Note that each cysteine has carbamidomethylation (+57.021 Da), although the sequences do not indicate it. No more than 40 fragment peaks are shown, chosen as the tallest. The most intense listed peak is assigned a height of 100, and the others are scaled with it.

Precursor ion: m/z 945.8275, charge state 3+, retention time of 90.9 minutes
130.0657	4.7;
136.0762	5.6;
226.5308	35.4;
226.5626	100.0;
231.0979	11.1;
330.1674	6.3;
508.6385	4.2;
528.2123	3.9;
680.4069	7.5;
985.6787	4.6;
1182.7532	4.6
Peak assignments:
| m/z | ion |
|---|---|
| 231.0979 | b2 |
| 680.4069 | y6 |
| 330.1674 | b3 |
| 136.0762 | Imm-Y |
Match: TEVVNNNLNPEWDQIIYIPVHSLK
Estimated probability: 60%

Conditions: The sample was prepared from Fomitopsis pinicola. The peptides come from proteins digested with trypsin. What were the spectra measured on? Orbitrap Exploris 480.